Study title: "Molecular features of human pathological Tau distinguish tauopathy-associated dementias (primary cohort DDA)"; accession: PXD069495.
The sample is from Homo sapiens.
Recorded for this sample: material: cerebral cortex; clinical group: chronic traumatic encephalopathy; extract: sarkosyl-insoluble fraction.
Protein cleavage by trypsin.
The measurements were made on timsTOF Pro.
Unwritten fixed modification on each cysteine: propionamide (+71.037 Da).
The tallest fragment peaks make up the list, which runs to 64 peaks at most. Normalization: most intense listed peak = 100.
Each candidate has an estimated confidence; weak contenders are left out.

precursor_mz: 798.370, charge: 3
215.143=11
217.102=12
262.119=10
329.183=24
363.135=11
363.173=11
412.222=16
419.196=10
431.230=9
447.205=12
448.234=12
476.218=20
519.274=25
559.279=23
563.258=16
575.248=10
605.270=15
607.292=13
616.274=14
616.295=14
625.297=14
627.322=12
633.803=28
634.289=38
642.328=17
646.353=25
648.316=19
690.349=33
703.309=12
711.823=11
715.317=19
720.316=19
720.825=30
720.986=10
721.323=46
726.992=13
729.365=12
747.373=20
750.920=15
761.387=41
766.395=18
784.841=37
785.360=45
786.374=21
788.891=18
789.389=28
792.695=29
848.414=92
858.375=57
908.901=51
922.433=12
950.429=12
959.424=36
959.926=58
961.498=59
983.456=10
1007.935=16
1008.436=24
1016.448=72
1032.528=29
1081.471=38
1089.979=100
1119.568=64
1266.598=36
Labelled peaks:
448.234 → y3
519.274 → y4
648.316 → y5
785.360 → y6
922.433 → y7
605.270 → y10^2+
720.316 → y12^2+
784.841 → y13^2+
858.375 → y14^2+
908.901 → y15^2+
959.424 → y16^2+
1016.448 → y17^2+
1089.979 → y18^2+
726.992 → y18^3+
215.143 → b2
950.429 → y16-H2O^2+
1007.935 → y17-NH3^2+
1081.471 → y18-NH3^2+
559.279 → b5-H2O
792.695 → parent-NH3^3+
959.926 → y16^2+ isotope
1008.436 → y17-NH3^2+ isotope
Match: TLFNTTFETEEASHHEACVR (near certain)
Chemical formula: C102H153N29O36S | Protein: Septin-8 (SEPTIN8, Q92599) | Location: 63-82 | Species: Homo sapiens